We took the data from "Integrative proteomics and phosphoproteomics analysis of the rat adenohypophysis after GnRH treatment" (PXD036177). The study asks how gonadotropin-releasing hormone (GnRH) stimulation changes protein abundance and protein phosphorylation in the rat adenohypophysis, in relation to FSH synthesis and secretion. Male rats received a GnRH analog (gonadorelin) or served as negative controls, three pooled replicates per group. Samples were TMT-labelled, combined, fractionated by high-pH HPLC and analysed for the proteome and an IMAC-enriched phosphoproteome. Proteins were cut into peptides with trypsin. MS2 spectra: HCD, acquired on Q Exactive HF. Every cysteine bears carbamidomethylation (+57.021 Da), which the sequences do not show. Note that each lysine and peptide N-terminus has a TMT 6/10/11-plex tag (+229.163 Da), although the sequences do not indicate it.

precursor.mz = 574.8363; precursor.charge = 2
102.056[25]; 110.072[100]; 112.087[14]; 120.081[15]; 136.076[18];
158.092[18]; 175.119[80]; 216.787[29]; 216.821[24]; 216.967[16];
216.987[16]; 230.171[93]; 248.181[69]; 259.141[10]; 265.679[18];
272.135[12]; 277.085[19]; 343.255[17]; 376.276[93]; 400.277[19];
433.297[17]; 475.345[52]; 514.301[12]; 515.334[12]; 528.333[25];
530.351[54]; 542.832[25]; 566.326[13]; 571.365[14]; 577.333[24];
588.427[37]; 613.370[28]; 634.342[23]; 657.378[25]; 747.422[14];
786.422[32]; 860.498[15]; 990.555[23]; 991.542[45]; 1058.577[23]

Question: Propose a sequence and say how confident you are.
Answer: FQEIINR
Match confidence: fairly high, 95%

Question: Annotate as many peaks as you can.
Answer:
mz,ion
102.056,immonium E
112.087,immonium R-NH3
120.081,immonium F
158.092,y1-NH3
175.119,y1
230.171,intact tag
272.135,y2-NH3
515.334,y4
566.326,parent-NH3(2+)
634.342,b3
747.422,b4
860.498,b5